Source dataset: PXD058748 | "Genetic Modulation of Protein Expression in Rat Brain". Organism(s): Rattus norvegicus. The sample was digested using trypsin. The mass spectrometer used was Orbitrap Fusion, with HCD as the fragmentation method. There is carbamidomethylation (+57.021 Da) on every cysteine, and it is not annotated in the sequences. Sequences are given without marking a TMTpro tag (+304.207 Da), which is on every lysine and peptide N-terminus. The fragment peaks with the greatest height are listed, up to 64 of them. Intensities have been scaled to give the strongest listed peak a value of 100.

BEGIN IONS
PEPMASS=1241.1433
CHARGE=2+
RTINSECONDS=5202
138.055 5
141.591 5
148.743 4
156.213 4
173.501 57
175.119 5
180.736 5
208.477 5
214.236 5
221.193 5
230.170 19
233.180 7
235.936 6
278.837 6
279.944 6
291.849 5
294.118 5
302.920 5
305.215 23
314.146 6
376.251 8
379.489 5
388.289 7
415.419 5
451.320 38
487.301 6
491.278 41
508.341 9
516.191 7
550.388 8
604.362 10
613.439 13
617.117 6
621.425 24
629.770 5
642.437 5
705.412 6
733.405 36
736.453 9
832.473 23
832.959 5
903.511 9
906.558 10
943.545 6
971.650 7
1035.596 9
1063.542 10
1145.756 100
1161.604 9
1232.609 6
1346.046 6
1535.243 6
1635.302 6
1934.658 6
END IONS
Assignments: {"305.22": "tag ion", "376.25": "b1", "451.32": "y1", "491.28": "b2", "550.39": "y2", "604.36": "b3", "621.43": "y3", "705.41": "a4", "733.41": "b4", "736.45": "y4", "832.47": "b5", "903.51": "b6", "906.56": "y6", "1035.60": "y7", "1063.54": "b7"}
Candidate sequences:
1. ADIEVACYGYEGIDAVK: firm
PTMs: only the fixed ones
Elemental formula: C98[13C]14H175N21[15N]4O35S
Monoisotopic mass: 2480.2754 Da
Mass error: -1.4 ppm
Bond coverage: 13 of 16
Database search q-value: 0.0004
From protein: Eukaryotic translation initiation factor 2 subunit 1 (Eif2s1, P68101)
Protein positions: 193-209
Precursor neutral mass: 2480.272 Da
Order not fixed by the main ion series: Y8-Y10, G12-I13